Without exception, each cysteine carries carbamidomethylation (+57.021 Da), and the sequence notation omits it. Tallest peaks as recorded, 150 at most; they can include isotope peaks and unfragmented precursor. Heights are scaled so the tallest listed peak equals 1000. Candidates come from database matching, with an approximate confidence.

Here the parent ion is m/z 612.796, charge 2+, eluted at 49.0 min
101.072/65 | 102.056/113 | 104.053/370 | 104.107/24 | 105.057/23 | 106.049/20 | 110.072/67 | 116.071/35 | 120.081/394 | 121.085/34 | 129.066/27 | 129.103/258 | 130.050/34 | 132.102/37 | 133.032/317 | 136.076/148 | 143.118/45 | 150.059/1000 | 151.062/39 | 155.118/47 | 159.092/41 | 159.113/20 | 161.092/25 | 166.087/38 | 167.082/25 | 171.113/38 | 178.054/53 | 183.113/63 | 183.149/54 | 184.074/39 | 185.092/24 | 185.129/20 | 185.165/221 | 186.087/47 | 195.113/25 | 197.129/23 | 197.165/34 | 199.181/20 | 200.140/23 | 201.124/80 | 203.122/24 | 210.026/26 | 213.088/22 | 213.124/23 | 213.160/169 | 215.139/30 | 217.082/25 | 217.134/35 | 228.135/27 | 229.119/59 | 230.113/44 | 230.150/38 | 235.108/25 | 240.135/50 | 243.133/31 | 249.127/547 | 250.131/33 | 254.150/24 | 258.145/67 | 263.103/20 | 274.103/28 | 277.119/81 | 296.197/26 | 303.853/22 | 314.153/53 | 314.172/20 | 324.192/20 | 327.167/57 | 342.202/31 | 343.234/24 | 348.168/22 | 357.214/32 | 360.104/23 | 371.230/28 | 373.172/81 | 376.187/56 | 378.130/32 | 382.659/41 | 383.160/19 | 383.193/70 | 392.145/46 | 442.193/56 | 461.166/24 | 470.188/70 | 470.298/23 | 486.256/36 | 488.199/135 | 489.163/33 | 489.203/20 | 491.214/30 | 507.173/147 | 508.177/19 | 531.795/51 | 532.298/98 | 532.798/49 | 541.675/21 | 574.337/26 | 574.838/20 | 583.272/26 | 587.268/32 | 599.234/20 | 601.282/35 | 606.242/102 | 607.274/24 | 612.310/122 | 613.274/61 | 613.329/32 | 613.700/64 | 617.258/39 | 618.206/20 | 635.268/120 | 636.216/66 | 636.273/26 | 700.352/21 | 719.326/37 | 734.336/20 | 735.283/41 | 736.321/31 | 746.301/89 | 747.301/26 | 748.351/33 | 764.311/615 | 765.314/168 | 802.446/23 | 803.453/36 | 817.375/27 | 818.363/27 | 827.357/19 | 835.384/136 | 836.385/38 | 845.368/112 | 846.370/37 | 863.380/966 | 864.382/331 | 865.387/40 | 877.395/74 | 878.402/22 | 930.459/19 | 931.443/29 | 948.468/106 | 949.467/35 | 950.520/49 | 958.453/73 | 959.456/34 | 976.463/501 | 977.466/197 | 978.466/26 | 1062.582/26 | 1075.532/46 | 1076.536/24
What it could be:
  KEDDFEVLVM (0.99)
Mods: none
Theoretical neutral mass: 1223.5744 Da
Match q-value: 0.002
Protein: Uncharacterized protein (BOX15_Mlig020479g1, A0A267ETW0)
Observed mass: 1223.577 Da
What each peak is: 150.059 -> y1, 863.380 -> b7, 764.311 -> b6, 249.127 -> y2, 976.463 -> b8, 120.081 -> immonium F, 104.053 -> immonium M, 864.382 -> b7 13C, 185.165 -> int(VL-CO), 977.466 -> b8 13C, 213.160 -> int(VL), 765.314 -> b6 13C, 507.173 -> int(EDDF), 835.384 -> a7, 488.199 -> b4, 635.268 -> b5, 102.056 -> immonium E, 845.368 -> b7-H2O, 948.468 -> a8, 746.301 -> b6-H2O, 373.172 -> b3, 277.119 -> int(FE), 201.124 -> int(EV-CO), 958.453 -> b8-H2O, 470.188 -> b4-H2O, 258.145 -> b2, 229.119 -> int(EV), 376.187 -> int(FEV), 240.135 -> b2-H2O, 392.145 -> int(DFE), 1075.532 -> b9, 382.659 -> b6++, 865.387 -> b7 13C2, 617.258 -> b5-H2O, 151.062 -> y1 13C, 230.150 -> a2, 836.385 -> a7 13C, 846.370 -> b7-H2O 13C, 949.467 -> a8 13C, 121.085 -> immonium F 13C, 959.456 -> b8-H2O 13C, 250.131 -> y2 13C, 378.130 -> int(DDF), 342.202 -> int(EVL), 736.321 -> a6, 491.214 -> int(DFEV), 747.301 -> b6-H2O 13C, 978.466 -> b8 13C2, 636.273 -> b5 13C, 235.108 -> int(DF-CO), 607.274 -> a5, 1076.536 -> b9 13C, 360.104 -> int(EDD), 105.057 -> immonium M 13C, 324.192 -> int(EVL-H2O), 263.103 -> int(DF), 489.203 -> b4 13C, 508.177 -> int(EDDF) 13C, 383.160 -> b6++ 13C

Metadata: Sampled organism(s): Macrostomum lignano. Sample conditions: strain: DV1; material: tail tissue; extract: deglycosylated. The enzyme used for digestion was Lys-N. How were the spectra acquired? On Q Exactive, using HCD.